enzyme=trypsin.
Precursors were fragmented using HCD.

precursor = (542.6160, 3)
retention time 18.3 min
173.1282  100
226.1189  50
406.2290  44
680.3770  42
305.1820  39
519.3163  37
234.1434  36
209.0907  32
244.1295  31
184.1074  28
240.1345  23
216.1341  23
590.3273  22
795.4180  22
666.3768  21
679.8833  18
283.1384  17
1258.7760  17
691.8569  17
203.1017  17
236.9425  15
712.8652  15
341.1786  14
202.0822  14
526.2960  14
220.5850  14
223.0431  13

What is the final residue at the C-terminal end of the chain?
Lysine, symbol K.

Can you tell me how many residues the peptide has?
14 residues.

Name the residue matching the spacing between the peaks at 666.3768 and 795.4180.
The gap comes to 129.0412. The residue that fits is glutamate (E), residue mass 129.0426.

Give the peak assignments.
203.1017 = internal TT | 216.1341 = a2 | 226.1189 = b2-H2O | 234.1434 = y2 | 244.1295 = b2 | 305.1820 = y3 | 406.2290 = y4 | 519.3163 = y5 | 526.2960 = y9++ | 666.3768 = y6 | 691.8569 = y12++ | 795.4180 = y7

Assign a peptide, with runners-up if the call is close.
1) DKTTEKQEFITASK | firm

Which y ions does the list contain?
y2, y3, y4, y5, y6, y7, y9 and y12.

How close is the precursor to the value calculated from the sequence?
Theory gives m/z 542.6175; the error is then -2.9 ppm.

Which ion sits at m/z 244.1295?
The ion at m/z 244.1295 is b2, corresponding to the first 2 residues (DK), charge 1+.